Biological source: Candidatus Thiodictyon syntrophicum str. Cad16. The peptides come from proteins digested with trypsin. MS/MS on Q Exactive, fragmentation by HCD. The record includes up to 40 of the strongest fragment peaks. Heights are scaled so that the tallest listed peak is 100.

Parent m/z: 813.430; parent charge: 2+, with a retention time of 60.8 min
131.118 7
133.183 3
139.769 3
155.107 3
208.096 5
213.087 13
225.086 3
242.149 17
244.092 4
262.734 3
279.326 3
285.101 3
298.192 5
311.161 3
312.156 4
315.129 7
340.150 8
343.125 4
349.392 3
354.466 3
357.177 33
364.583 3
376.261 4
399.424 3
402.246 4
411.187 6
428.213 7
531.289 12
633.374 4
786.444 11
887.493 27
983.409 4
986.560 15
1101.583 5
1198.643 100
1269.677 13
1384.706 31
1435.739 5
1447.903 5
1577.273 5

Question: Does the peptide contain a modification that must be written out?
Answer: Nope.

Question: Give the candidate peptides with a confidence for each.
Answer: LQDAPDVTAAIEVQR
P(correct): 99%

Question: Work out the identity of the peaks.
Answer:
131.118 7 ?
133.183 3 ?
139.769 3 ?
155.107 3 ?
208.096 5 ?
213.087 13 internal PD
225.086 3 ?
242.149 17 b2
244.092 4 internal QD
262.734 3 ?
279.326 3 ?
285.101 3 ?
298.192 5 ?
311.161 3 ?
312.156 4 internal PDV
315.129 7 internal QDA
340.150 8 b3-17
343.125 4 ?
349.392 3 ?
354.466 3 ?
357.177 33 b3
364.583 3 ?
376.261 4 ?
399.424 3 ?
402.246 4 y3
411.187 6 b4-17
428.213 7 b4
531.289 12 y4
633.374 4 ?
786.444 11 y7
887.493 27 y8
983.409 4 ?
986.560 15 y9
1101.583 5 y10
1198.643 100 y11
1269.677 13 y12
1384.706 31 y13
1435.739 5 ?
1447.903 5 ?
1577.273 5 ?